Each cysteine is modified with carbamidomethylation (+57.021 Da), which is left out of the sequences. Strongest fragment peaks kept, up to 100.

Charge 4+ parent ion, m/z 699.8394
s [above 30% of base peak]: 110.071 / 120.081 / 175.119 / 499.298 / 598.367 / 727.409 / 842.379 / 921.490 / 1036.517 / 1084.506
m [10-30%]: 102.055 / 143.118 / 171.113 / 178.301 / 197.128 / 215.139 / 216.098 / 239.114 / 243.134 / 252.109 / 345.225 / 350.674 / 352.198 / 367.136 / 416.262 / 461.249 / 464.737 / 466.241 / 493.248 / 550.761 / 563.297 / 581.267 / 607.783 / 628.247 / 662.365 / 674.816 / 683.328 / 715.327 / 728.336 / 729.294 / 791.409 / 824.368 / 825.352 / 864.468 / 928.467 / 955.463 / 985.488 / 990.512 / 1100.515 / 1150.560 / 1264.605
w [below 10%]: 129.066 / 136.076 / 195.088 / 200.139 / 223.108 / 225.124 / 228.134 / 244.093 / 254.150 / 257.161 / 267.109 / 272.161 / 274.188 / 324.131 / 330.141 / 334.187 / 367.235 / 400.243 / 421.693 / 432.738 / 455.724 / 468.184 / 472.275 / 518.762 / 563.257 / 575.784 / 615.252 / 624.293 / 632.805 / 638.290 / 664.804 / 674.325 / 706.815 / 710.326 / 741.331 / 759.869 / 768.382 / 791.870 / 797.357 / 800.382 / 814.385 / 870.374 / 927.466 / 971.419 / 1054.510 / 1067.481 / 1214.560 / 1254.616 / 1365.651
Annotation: 102.055 is E immonium; 110.071 is H immonium; 120.081 is F immonium; 143.118 is IG-CO internal; 171.113 is IG internal; 175.119 is y1; 195.088 is GH internal; 197.128 is b2-H2O; 200.139 is NI-CO internal; 215.139 is b2; 216.098 is TN internal; 225.124 is IE-H2O internal; 228.134 is NI internal; 239.114 is TH internal; 243.134 is IE internal; 252.109 is HN internal; 254.150 is GIT-H2O internal; 257.161 is y2-NH3; 267.109 is HE internal; 272.161 is GIT internal; 274.188 is y2; 324.131 is GHE internal; 330.141 is TNN internal; 334.187 is b3-H2O; 345.225 is y3; 352.198 is b3; 367.136 is HND internal; 416.262 is y4; 421.693 is b7++; 432.738 is y8-CH4SO++; 461.249 is y9-CH4SO++; 464.737 is y8++; 466.241 is b4; 468.184 is THND internal; 493.248 is y9++; 499.298 is y5-CH4SO; 518.762 is y10-CH4SO++; 550.761 is y10++; 563.257 is b5-H2O; 563.297 is y5; 575.784 is y11-CH4SO++; 581.267 is b5; 598.367 is y6-CH4SO; 607.783 is y11++; 632.805 is y12-CH4SO++; 662.365 is y6; 664.804 is y12++; 683.328 is y13-CH4SO++; 706.815 is y13-NH3++; 710.326 is b6-H2O; 715.327 is y13++; 727.409 is y7-CH4SO; 728.336 is b6; 768.382 is y15-CH4SO++; 791.409 is y7; 791.870 is y15-NH3++; 800.382 is y15++; 814.385 is a7; 824.368 is b7-H2O; 825.352 is b7-NH3; 842.379 is b7; 864.468 is y8-CH4SO; 921.490 is y9-CH4SO; 927.466 is a8; 928.467 is y8; 955.463 is b8; 985.488 is y9; 1036.517 is y10-CH4SO; 1067.481 is b9-NH3; 1084.506 is b9; 1100.515 is y10; 1150.560 is y11-CH4SO; 1214.560 is y11; 1254.616 is b11; 1264.605 is y12-CH4SO; 1365.651 is y13-CH4SO
Sequences that fit: {"LTHNDFNIEIGITNNN[Deamidated]GHEVM[Oxidation]AAVR": "99%"}
Calculated monoisotopic mass: 2795.3297 Da | Share of listed intensity explained: 87% | Backbone bonds with an ion: 23 of 24 | Protein: Tyrosinase copper-binding domain-containing protein (O3P69_015363, A0AAW0T582) | Protein's organism: Scylla paramamosain | Neutral mass: 2795.328 Da | Residues the ladder does not order: L1-T2

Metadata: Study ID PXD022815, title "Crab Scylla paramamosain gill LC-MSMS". The sample derives from Scylla paramamosain. Proteins were cut into peptides with trypsin. Instrument: Orbitrap Fusion Lumos, HCD.